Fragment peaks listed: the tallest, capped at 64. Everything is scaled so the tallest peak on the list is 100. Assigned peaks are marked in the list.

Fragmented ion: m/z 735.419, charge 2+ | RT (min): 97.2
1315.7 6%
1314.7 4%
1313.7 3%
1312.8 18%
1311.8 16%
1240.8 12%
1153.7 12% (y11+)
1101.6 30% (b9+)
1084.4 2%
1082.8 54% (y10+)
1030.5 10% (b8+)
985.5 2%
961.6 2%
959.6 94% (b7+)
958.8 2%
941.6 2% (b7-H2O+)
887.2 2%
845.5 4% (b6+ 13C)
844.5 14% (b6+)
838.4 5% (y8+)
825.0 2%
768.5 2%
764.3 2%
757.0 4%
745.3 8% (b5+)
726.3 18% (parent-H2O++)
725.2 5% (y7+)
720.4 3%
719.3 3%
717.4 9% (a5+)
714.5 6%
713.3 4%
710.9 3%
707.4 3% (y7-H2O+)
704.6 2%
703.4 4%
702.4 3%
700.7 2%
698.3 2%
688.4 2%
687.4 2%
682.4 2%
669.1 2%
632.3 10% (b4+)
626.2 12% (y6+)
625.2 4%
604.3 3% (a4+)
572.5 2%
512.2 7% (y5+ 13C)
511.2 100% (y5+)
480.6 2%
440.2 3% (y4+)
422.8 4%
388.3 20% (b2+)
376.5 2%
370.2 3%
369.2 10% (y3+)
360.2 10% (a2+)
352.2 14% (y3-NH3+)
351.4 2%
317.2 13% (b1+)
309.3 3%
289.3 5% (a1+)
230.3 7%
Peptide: (tmt)-SAPFLVDAAPPR, near certain
Molecular formula: C65[13C]4H109N16[15N]O18
Theoretical neutral mass: 1468.8241 Da
Intensity explained: 76%
Cleavages seen: 8 of 11
Neutral mass: 1468.823 Da
Residues whose order the peaks leave open: P3-F4, P10-R12

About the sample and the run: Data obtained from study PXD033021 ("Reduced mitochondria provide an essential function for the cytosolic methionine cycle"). The sample under study is from Paratrimastix pyriformis. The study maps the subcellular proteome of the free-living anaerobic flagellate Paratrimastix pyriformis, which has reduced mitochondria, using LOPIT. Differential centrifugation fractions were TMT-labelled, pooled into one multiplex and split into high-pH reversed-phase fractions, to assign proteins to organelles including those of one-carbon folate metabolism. Experimental condition: material: cells; tmt channels: differential centrifugation subcellular fractions (LOPIT). The protease here was trypsin. Tandem mass spectra were obtained on Orbitrap Fusion by means of CID fragmentation. Low-resolution MS/MS; allow 0.5 m/z on fragment masses.